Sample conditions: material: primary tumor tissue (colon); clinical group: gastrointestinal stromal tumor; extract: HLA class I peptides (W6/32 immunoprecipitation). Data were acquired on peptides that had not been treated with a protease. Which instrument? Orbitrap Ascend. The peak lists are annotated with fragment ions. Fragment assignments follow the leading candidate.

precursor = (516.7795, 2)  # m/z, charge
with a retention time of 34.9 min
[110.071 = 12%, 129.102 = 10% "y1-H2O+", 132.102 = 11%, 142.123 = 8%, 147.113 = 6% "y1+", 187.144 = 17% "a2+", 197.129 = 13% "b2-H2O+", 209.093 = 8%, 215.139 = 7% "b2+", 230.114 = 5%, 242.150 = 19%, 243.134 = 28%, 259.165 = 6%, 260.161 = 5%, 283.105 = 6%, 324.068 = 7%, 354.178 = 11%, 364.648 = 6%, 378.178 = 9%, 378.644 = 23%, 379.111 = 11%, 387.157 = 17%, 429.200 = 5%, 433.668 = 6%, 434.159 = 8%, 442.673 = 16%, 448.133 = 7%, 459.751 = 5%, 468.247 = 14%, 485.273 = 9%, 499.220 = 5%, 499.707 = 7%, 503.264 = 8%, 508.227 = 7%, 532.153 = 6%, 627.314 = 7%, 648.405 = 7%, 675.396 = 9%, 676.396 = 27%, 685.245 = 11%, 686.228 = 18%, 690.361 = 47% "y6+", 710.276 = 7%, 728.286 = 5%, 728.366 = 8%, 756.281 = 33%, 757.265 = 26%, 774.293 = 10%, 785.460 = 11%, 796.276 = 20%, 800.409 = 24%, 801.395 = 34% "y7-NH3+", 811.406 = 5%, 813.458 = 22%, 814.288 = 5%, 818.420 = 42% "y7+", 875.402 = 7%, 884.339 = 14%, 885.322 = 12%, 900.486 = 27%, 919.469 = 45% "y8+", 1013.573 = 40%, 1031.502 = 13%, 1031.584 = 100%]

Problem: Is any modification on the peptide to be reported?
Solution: No, none to report.

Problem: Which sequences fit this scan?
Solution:
* ITQGNMQLK, 99%

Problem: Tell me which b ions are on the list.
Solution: b2.

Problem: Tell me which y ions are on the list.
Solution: y1, y6, y7 and y8.

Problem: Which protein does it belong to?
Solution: LYR motif-containing protein 2 (LYRM2, Q9NU23), residues 69 to 77.